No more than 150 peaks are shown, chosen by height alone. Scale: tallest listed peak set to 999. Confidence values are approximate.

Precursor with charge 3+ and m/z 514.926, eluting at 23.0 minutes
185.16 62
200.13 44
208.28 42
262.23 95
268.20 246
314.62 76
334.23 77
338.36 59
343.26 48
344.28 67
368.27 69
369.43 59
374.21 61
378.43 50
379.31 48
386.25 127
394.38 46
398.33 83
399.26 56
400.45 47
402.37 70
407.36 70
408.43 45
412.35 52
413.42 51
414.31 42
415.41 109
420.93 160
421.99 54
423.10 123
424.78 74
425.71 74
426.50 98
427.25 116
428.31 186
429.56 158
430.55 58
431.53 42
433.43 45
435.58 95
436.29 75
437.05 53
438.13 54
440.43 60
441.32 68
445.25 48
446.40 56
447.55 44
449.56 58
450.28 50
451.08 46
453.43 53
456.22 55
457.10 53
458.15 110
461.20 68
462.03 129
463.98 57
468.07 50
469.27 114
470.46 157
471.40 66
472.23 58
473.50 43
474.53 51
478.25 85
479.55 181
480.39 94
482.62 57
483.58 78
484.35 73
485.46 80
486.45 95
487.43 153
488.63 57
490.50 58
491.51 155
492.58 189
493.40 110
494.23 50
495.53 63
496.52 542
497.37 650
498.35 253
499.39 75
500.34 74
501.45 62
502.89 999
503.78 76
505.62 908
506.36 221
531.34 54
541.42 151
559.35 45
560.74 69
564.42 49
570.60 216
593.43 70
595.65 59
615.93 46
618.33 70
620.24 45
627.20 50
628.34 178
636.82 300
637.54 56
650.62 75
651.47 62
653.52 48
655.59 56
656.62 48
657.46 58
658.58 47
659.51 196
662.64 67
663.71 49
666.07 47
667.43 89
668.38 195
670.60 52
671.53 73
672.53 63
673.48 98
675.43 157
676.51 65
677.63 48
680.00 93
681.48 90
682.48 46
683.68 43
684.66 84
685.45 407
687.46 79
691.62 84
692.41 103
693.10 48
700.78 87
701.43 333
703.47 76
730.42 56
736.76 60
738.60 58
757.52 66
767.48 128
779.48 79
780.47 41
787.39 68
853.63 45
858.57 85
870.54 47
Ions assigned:
185.16: y1
426.50: y3
541.42: y4
628.34: y5
685.45: y6
870.54: y8
208.28: b2
673.48: b6
730.42: b7
858.57: b8
680.00: b13 2+
667.43: y6-H2O
668.38: y12 2+ or y6-NH3
Sequence: AK(+8)SQSYGQGSDQIR(+10)
P(correct): 0.99
Alternative assignments: nothing close
Calculated monoisotopic mass: 1541.7553 Da; Bond coverage: 8 of 13; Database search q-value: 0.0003; Protein: Type VII secretion system extracellular protein A (esxA, P0C046); Protein positions: 13-26; Neutral mass: 1541.756 Da; Order not fixed by the main ion series: A1-K2, S3-Y6, Q12-I13

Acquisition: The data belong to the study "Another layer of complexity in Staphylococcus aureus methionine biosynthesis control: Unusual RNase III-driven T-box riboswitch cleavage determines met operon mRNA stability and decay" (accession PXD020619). The sample derives from Staphylococcus aureus subsp. aureus str. Newman. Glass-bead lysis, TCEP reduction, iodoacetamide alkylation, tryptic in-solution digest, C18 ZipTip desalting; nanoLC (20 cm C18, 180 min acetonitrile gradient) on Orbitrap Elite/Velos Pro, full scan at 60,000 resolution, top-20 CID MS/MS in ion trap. Digest: trypsin. Fragmentation | CID. Fragment tolerance: 0.5 m/z.